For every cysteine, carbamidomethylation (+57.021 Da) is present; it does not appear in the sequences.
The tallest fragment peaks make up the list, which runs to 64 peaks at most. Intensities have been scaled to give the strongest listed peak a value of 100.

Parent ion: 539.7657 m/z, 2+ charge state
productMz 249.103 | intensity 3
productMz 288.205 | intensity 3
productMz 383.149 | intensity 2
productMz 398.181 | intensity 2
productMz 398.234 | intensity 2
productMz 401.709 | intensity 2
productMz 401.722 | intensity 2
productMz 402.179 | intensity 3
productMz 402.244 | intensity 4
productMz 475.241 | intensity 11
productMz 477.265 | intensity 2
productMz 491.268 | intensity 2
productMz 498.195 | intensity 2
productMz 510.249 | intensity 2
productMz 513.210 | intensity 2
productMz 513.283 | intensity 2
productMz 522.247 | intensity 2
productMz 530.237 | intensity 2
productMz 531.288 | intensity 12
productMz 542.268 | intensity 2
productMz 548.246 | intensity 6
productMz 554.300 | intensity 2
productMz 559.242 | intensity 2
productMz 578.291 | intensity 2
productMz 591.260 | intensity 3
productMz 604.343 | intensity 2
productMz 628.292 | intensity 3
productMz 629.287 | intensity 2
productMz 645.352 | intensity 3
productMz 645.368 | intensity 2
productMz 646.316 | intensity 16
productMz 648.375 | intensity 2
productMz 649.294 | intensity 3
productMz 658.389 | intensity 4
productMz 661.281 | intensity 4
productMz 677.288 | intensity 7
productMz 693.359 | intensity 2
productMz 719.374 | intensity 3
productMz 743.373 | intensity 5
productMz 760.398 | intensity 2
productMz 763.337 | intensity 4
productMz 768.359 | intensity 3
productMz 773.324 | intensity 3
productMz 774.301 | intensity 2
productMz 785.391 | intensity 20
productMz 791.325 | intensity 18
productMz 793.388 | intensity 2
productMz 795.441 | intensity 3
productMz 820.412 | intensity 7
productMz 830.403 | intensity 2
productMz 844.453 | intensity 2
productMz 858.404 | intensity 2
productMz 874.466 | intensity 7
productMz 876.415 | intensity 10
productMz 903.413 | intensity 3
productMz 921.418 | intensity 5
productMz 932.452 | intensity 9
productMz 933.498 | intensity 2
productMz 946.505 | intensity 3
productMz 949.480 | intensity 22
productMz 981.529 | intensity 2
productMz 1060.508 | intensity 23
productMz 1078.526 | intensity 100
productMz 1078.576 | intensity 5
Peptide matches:
1. EFRDENIR (high, 99%)
Calculated monoisotopic mass: 1077.5203 Da
Share of listed intensity explained: 63%
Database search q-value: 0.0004
Protein's organism: Escherichia coli
Precursor neutral mass: 1077.517 Da
Residues the ladder does not order: I7-R8
Peak annotations: parent (1078.526); y7 (949.480); y6-NH3 (785.391); b6 (791.325); y5 (646.316); y4 (531.288); y7^2 (475.241); y7-NH3 (932.452); b5 (677.288); b4 (548.246); y3 (402.244); a6 (763.337); b6-H2O (773.324); y2 (288.205); a5 (649.294); b6-NH3 (774.301); b4-H2O (530.237); y4-H2O (513.283); y6^2 (401.709); y5-NH3 (629.287)

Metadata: The study's record names Saccharomyces cerevisiae and Escherichia coli str. K-12 substr. W3110. Recorded for this sample: extract: newly synthesised protein eluate (amino acid-blocked streptavidin beads). Digestion protease: trypsin. Source instrument: Bruker Daltonics timsTOF series.